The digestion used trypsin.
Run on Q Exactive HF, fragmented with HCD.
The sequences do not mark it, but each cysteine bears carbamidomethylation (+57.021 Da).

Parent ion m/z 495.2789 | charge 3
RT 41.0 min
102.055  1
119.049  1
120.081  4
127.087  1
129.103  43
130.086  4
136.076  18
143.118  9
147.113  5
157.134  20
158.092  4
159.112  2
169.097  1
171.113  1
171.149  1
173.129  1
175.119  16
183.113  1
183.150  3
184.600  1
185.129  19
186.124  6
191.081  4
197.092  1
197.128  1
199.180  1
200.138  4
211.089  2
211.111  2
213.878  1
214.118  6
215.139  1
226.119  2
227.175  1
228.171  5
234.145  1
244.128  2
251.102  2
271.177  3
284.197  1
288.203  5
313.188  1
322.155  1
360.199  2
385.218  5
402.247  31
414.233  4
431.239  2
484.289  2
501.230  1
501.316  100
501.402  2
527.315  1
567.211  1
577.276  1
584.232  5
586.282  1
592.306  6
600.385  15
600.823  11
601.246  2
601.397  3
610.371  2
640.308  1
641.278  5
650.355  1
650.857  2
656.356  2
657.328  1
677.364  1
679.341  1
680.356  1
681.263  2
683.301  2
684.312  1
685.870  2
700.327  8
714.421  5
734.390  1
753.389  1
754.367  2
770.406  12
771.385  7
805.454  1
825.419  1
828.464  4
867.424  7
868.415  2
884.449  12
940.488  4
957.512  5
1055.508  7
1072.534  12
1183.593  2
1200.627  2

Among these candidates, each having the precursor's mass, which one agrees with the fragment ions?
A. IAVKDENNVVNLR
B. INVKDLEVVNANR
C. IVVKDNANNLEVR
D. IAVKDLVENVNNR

Candidate A. The b and y ions that match come to 19 for A, 3 for B, 2 for C and 10 for D.

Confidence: high, 99%
Labelled peaks:
y1 +R	175.119
y2 +L	288.203
y3 +N	402.247
y4 +V	501.316
y5 +V	600.385
y6 +N	714.421
y7 +N	828.464
y8 +E	957.512
y9 +D	1072.534
y10 +K	1200.627
y10(2+)	600.823
y11(2+) +V	650.355
y12(2+) +A	685.870
b2 +IA	185.129
b3 +V	284.197
b5 +KD	527.315
b6 +E	656.356
b7 +N	770.406
b8 +N	884.449
y1-17	158.092
y2-17	271.177
y3-17	385.218
y4-17	484.289
y8-17	940.488
y9-17	1055.508
y10-17(2+)	592.306
y12-17(2+)	677.364
b8-17	867.424
a2	157.134
internal-AV-28	143.118
internal-AV	171.113
internal-NV-28	186.124
internal-NV	214.118
internal-VK	228.171
internal-KD	244.128
internal-NVV	313.188
internal-AVKD	414.233
Imm-E	102.055
y11(2+) M+1	650.857